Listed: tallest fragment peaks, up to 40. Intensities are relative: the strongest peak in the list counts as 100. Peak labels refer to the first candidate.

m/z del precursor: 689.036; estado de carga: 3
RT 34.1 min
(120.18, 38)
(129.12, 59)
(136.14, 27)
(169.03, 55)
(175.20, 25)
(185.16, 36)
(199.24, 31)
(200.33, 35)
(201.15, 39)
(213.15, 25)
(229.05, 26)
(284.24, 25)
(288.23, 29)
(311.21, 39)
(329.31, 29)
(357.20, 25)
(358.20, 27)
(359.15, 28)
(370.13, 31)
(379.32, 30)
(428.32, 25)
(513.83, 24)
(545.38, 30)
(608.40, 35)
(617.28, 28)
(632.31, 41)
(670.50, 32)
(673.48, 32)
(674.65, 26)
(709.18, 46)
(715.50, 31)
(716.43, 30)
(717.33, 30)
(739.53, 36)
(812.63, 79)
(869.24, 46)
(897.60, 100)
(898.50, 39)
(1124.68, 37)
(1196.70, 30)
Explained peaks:
120.18: imm(F)
129.12: y1-H2O
311.21: b3-H2O
329.31: b3
379.32: b7²⁺
608.40: y5
709.18: y6
739.53: b7-H2O
812.63: y15²⁺
869.24: y16²⁺
897.60: y8
898.50: y8+i
1124.68: y10
Shortlist:
1. QSIISNNLANISTTGFKEK	very likely
Modifications: none
Theoretical neutral mass: 2064.0851 Da
Backbone bonds with an ion: 7 of 18
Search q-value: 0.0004
Precursor neutral mass: 2064.086 Da
Order taken from the database: Q1-I3, S5-N7, L8-A9, N10-I11, S12-T13, G15-K19

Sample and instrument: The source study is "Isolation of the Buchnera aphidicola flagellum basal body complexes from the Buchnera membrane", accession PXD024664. In terms of species, the sample is from Buchnera aphidicola str. APS (Acyrthosiphon pisum). Sample details: strain: APS (symbiont of Acyrthosiphon pisum); material: Buchnera cells isolated from pea aphids; host: Acyrthosiphon pisum line LSR1, 4th instar. Digestion enzyme: trypsin. Which instrument? Orbitrap Fusion. Fragments were measured at unit resolution, so match them within 0.5 m/z.